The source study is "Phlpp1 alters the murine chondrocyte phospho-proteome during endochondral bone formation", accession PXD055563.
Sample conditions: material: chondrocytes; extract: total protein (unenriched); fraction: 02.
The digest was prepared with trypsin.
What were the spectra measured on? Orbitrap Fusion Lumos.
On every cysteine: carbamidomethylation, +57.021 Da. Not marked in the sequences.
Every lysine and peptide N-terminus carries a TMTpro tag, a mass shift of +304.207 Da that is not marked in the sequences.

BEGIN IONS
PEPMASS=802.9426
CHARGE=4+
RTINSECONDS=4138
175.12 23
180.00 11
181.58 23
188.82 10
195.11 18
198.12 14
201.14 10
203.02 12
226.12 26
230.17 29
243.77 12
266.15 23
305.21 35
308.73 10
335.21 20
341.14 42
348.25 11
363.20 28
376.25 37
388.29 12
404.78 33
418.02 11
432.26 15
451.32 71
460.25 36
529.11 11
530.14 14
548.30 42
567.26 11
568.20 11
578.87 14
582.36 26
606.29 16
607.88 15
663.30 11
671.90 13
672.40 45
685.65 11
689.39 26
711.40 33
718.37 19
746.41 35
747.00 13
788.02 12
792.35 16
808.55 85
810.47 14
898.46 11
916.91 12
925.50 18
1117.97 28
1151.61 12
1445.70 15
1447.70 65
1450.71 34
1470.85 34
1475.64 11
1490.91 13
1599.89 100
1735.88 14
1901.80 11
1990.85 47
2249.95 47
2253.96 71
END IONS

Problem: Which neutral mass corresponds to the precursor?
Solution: The expression (m/z − 1.00728) × 4 evaluates to 3207.741 Da.

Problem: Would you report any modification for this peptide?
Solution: The answer is no.

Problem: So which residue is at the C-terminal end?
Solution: Lysine (K).

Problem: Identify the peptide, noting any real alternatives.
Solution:
1. AKPPPGGEQEPPPPAPQDVEMK (0.99)

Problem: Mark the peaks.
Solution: 266.15 (internal-PPA), 305.21 (tag ion), 341.14 (internal-PQD), 348.25 (a1), 363.20 (internal-PPPA), 376.25 (b1), 404.78 (b2^2), 451.32 (y1), 460.25 (internal-PPPPA), 578.87 (b6^2), 582.36 (y2), 606.29 (internal-PPAPQD), 671.90 (b8^2), 711.40 (y3), 808.55 (b2), 810.47 (y4), 925.50 (y5), 1470.85 (b9), 1599.89 (b10)

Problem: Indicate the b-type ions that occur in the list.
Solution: b1, b2, b6, b8, b9 and b10.

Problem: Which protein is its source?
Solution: 26S proteasome non-ATPase regulatory subunit 3 (Psmd3, P14685), residues 15 to 36.

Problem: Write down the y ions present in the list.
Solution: y1, y2, y3, y4 and y5.